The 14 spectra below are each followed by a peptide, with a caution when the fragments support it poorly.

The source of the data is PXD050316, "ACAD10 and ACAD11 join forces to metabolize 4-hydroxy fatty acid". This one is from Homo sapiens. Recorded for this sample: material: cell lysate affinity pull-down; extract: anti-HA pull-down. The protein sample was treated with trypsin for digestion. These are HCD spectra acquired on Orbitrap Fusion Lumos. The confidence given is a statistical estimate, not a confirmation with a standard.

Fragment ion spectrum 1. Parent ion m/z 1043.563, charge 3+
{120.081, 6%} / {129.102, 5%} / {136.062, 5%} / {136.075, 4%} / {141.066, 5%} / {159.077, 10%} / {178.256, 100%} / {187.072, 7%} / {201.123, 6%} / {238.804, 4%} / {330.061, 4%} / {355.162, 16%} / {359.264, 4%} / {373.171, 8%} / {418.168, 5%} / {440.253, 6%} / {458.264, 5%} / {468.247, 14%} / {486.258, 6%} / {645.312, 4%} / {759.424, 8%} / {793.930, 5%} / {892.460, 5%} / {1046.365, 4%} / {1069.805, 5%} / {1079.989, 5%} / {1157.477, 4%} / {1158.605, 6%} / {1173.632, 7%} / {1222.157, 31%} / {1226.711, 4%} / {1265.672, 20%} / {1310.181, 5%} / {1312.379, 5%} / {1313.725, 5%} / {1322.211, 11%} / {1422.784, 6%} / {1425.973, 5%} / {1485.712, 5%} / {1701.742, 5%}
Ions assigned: 120.081 F immonium, 129.102 y1-H2O, 355.162 b4-H2O, 359.264 y3, 373.171 b4, 468.247 b5-H2O, 486.258 b5, 759.424 y7, 1173.632 y23^2, 1222.157 y24^2, 1226.711 y12, 1265.672 y25^2, 1313.725 y13, 1322.211 y26^2
Suggested sequence: DGISLISPPAPFLVDAVTSSGPILAEEAVLK with a sodium ion in place of a proton (+21.982 Da); the site is not settled
How sure: possible, 40%

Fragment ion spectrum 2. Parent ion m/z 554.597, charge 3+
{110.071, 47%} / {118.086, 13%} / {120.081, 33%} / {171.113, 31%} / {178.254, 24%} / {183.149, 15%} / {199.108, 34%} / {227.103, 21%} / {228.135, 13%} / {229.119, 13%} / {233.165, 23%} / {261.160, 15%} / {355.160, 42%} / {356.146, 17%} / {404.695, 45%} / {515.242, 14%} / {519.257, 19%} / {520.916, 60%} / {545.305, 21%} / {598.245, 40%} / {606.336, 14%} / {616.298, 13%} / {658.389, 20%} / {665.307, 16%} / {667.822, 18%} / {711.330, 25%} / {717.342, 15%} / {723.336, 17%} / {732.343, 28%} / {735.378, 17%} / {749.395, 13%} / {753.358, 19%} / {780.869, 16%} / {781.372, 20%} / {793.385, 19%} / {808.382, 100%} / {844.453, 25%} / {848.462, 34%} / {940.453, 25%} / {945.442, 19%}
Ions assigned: 110.071 H immonium, 118.086 y1, 120.081 F immonium, 171.113 a2, 199.108 b2, 227.103 int(PE), 228.135 y2-H2O, 229.119 y2-NH3, 233.165 int(LF-CO), 261.160 int(LF), 356.146 int(PEE), 520.916 y14^3, 598.245 y6, 616.298 int(PEELF), 665.307 b12^2, 667.822 y12^2, 711.330 y7, 717.342 b6, 723.336 y13-H2O^2, 732.343 y13^2, 753.358 int(PEELFH), 780.869 y14^2, 781.372 y14^2 isotope, 808.382 y8, 945.442 y9
Suggested sequence: TPEELFHPLGADSQV + a sodium ion in place of a proton (+21.982 Da) (site open)
How sure: probable, 90%

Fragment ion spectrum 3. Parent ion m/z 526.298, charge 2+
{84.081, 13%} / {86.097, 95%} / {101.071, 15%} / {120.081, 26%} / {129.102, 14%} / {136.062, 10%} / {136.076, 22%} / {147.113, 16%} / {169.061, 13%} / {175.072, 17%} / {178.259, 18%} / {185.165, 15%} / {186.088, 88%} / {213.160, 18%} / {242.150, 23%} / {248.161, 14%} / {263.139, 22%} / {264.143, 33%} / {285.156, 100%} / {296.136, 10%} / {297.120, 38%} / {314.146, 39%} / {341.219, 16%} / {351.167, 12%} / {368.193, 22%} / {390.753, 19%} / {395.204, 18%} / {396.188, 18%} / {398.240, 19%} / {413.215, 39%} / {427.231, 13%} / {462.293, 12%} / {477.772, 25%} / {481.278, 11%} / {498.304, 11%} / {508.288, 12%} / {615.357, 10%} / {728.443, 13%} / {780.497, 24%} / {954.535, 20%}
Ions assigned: 86.097 L/I immonium, 101.071 Q immonium, 477.772 y8^2, 615.357 y5, 728.443 y6, 954.535 y8
Suggested sequence: PPEIQLAQR
How sure: possible, 55%

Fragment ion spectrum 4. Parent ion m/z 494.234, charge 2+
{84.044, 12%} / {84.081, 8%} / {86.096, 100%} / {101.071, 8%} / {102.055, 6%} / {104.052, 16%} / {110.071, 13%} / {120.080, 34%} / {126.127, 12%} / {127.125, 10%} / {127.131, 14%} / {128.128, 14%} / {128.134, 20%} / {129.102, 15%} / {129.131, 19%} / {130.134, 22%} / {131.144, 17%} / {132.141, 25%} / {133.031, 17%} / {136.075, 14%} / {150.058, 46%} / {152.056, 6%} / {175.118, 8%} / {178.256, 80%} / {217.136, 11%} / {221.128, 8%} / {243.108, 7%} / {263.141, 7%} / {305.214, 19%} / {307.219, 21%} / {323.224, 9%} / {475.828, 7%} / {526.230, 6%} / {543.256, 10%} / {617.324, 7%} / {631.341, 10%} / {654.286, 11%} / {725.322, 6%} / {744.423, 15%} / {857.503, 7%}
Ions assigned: 84.044 Q-NH3 immonium, 86.096 L/I immonium, 101.071 Q immonium, 104.052 M immonium, 120.080 F immonium, 136.075 Y immonium, 150.058 y1, 221.128 a2, 263.141 y2, 526.230 b4, 654.286 b5, 725.322 b6
Suggested sequence: TFYNQAIM
How sure: likely, 70%

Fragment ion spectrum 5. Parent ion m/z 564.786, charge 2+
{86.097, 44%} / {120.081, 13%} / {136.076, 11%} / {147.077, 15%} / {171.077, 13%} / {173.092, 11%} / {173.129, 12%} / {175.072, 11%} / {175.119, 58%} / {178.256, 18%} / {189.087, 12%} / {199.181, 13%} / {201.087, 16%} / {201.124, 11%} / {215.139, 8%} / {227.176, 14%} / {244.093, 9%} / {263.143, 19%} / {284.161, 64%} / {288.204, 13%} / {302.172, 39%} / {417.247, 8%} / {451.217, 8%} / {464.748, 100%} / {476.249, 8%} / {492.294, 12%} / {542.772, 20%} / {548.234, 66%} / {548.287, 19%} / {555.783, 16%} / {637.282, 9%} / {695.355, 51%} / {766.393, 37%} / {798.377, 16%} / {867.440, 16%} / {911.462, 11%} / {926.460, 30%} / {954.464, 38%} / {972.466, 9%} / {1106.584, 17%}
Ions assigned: none made
Suggested sequence: no reliable match

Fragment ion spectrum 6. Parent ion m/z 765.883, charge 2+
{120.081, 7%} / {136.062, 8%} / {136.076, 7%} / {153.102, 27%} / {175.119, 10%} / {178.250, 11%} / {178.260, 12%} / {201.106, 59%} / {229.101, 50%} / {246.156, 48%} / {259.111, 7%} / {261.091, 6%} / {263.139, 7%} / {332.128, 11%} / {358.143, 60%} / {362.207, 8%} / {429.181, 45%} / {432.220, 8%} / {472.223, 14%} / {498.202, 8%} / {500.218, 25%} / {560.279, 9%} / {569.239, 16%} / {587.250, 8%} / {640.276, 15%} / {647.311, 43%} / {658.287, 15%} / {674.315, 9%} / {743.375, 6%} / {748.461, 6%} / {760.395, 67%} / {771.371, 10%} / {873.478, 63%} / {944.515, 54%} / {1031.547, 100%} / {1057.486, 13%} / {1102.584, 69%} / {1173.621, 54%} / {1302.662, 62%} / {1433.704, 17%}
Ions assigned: 175.119 y1, 201.106 a2, 229.101 b2, 246.156 y2, 261.091 int(ME), 332.128 int(MEA), 358.143 b3, 429.181 b4, 432.220 y4, 472.223 a5, 500.218 b5, 560.279 y5, 569.239 b6-H2O, 587.250 b6, 640.276 b7-H2O, 647.311 y6, 658.287 b7, 743.375 y7-NH3, 760.395 y7, 771.371 b8, 873.478 y8, 944.515 y9, 1031.547 y10, 1102.584 y11, 1173.621 y12, 1302.662 y13, 1433.704 y14
Suggested sequence: PMEAASAILSQADAR
How sure: confident, 99%

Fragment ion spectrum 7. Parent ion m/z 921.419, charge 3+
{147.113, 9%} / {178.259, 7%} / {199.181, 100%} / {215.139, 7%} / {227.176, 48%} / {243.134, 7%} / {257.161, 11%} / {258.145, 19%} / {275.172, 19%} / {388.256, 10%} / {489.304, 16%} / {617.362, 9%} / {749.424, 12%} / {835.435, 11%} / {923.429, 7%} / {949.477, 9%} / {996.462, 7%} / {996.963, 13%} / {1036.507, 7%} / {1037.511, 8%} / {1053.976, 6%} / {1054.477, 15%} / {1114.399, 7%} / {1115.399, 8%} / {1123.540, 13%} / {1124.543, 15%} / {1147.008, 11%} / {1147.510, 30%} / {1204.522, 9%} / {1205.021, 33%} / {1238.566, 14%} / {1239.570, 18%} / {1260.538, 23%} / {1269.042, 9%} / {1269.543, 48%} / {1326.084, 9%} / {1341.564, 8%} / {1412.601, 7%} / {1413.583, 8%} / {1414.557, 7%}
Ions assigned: 147.113 y1, 199.181 a2, 215.139 int(TI), 227.176 b2, 243.134 int(LE), 257.161 y2-H2O, 258.145 y2-NH3, 275.172 y2, 388.256 y3, 489.304 y4, 617.362 y5, 835.435 y7, 949.477 y8, 1036.507 y9, 1037.511 y9 isotope, 1123.540 y10, 1124.543 y10 isotope, 1238.566 y11, 1239.570 y11 isotope
Suggested sequence: LLEDGEDFNLGDALDSSNSMQTIQK plus a sodium ion in place of a proton (+21.982 Da), site not determined
How sure: possible, 40%

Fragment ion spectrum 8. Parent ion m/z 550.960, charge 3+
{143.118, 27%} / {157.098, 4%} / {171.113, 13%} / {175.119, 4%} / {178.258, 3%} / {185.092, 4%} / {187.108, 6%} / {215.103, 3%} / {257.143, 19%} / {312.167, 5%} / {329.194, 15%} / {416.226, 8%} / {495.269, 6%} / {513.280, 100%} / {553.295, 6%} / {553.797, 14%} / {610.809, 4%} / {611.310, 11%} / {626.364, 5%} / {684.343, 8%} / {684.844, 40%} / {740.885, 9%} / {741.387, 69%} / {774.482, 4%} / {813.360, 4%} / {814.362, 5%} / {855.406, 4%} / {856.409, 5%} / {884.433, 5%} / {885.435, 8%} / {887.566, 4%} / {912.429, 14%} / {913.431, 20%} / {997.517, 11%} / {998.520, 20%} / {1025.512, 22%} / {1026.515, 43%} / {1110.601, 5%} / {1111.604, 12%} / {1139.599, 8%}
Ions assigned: 143.118 a2, 157.098 int(GV), 171.113 b2, 175.119 y1, 185.092 int(PS), 257.143 y5^2, 312.167 y3-NH3, 329.194 y3, 416.226 y4, 495.269 y5-H2O, 513.280 y5, 610.809 y12^2, 626.364 y6, 684.343 y13^2, 740.885 y14^2, 813.360 b8, 884.433 a9, 912.429 b9, 997.517 a10, 1025.512 b10
Suggested sequence: AVIFDMGGVLIPSPGR with a sodium ion in place of a proton (+21.982 Da) (unlocalised)
How sure: probable, 90%

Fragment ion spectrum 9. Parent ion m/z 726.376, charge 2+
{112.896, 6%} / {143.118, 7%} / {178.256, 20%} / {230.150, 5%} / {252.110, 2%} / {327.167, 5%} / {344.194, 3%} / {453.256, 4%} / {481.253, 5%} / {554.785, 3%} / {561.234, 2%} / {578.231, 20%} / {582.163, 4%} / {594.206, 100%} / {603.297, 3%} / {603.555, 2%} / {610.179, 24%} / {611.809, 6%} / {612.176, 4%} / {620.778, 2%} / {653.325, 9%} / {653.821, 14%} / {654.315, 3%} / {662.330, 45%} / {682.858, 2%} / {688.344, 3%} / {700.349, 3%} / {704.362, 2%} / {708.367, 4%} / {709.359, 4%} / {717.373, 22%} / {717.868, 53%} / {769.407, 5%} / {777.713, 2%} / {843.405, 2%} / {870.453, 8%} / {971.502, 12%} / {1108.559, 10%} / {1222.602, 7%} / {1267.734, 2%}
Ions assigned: 230.150 b2, 327.167 b3-NH3, 344.194 b3, 453.256 a4, 481.253 b4, 554.785 y9^2, 603.297 y10-NH3^2, 611.809 y10^2, 653.325 b11^2, 653.821 b11^2 isotope, 682.858 y11^2, 717.373 precursor-H2O^2, 717.868 precursor-NH3^2, 769.407 y6, 870.453 y7, 971.502 y8, 1108.559 y9, 1222.602 y10
Suggested sequence: SK[Methyl]NHTTHNQSRK
How sure: probable, 90%

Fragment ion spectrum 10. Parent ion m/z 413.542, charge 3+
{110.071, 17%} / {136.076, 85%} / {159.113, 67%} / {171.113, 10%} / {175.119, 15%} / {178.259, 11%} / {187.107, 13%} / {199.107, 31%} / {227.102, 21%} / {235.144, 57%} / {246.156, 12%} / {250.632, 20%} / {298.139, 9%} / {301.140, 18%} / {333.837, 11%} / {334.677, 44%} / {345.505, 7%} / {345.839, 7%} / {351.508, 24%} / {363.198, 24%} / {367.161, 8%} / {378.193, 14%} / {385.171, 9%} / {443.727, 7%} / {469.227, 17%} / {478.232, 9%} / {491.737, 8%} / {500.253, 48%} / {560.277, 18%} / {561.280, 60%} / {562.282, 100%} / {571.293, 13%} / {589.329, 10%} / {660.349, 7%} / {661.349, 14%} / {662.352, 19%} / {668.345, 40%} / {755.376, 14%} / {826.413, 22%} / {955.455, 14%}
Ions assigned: 110.071 H immonium, 159.113 a2, 175.119 y1, 187.107 b2, 199.107 int(PE-CO), 227.102 int(PE), 250.632 y4^2, 298.139 int(PEA), 334.677 y6^2, 351.508 y10^3, 363.198 y3, 378.193 y7^2, 385.171 int(PEAS), 469.227 y9-H2O^2, 478.232 y9^2, 500.253 y4, 571.293 y5, 668.345 y6, 755.376 y7, 826.413 y8, 955.455 y9
Suggested sequence: SVPEASPAHTSR
How sure: confident, 99%

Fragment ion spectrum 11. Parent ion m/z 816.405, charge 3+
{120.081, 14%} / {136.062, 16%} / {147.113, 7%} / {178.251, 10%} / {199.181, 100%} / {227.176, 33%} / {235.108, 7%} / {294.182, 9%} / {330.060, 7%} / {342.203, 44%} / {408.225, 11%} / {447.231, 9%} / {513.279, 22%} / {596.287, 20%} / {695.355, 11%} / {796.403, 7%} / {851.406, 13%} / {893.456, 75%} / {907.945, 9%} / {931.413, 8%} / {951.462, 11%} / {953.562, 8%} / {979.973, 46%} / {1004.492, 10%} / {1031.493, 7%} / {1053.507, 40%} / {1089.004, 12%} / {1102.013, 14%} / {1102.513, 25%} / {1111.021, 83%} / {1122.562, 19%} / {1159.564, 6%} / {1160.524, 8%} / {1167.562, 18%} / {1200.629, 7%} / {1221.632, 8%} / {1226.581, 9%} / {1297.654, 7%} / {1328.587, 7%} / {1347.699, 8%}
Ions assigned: none made
Suggested sequence: unassigned

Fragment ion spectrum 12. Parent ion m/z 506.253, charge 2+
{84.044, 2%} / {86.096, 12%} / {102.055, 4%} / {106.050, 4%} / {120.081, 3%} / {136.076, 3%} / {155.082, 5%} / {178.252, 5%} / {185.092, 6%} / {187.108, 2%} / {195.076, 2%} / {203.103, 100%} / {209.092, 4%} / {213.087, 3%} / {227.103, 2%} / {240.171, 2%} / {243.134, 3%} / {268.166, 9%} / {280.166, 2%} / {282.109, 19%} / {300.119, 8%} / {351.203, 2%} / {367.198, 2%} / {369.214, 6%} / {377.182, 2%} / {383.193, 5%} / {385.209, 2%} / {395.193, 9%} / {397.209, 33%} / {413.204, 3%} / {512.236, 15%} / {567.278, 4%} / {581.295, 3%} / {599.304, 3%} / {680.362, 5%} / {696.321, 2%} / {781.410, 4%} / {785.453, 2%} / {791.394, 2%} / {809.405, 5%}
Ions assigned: 84.044 E-H2O immonium, 86.096 L/I immonium, 102.055 E immonium, 106.050 y1, 155.082 int(PG), 185.092 a2, 195.076 b2-H2O, 203.103 y2, 209.092 int(EP-H2O), 213.087 b2, 227.103 int(EP), 243.134 int(LE), 268.166 int(LPG), 282.109 b3-H2O, 300.119 b3, 385.209 a4, 395.193 b4-H2O, 397.209 int(PGLE), 413.204 b4, 567.278 b6, 581.295 y6-H2O, 599.304 y6, 680.362 b7, 781.410 y8-H2O, 791.394 b8-H2O, 809.405 b8
Suggested sequence: DPSLPGLEPS
How sure: confident, 99%

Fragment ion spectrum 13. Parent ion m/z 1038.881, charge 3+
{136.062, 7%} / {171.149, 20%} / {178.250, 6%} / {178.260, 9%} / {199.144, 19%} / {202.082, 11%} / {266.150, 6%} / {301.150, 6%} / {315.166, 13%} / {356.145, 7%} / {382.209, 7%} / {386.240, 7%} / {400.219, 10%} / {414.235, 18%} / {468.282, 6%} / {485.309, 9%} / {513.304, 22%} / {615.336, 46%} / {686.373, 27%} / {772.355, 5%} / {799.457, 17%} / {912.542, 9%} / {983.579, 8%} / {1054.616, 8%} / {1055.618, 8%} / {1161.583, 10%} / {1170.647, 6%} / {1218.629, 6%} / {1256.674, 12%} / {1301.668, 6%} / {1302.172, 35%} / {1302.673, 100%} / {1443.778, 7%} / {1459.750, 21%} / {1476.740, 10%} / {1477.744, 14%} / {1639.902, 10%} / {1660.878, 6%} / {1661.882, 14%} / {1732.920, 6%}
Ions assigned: 171.149 a2, 199.144 b2, 301.150 int(VSN), 315.166 int(SNL), 356.145 int(PEE), 382.209 b4-H2O, 400.219 b4, 414.235 int(VSNL), 485.309 a5, 513.304 b5, 615.336 y5, 686.373 y6, 799.457 y7, 912.542 y8, 983.579 y9, 1054.616 y10, 1055.618 y10 isotope, 1256.674 y12, 1301.668 y25^2, 1476.740 b14, 1477.744 b14 isotope
Suggested sequence: VVSNLPAITMEEVAPVSVSDAALLAPEEIK with a sodium ion in place of a proton (+21.982 Da); the site is not settled
How sure: possible, 40%

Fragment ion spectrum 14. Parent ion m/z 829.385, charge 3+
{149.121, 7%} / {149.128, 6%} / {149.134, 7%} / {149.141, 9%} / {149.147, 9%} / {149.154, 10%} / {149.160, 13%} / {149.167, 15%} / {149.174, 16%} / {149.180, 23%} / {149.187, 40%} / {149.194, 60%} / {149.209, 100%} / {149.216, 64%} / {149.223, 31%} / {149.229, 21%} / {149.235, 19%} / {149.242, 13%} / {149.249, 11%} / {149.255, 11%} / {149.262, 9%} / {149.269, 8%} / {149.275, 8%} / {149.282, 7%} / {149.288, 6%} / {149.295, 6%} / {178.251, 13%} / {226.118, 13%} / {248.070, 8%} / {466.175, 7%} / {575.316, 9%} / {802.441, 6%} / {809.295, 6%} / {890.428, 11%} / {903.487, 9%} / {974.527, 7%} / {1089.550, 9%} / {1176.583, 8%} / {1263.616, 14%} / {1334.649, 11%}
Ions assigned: 248.070 b2, 466.175 b4, 575.316 y5, 802.441 y7, 809.295 b7-H2O, 903.487 y8, 974.527 y9, 1089.550 y10, 1176.583 y11, 1263.616 y12, 1334.649 y13
Suggested sequence: SC[Carbamidomethyl]FAMTEPQVASSDATNIEASIR via the M+1 peak
How sure: probable, 90%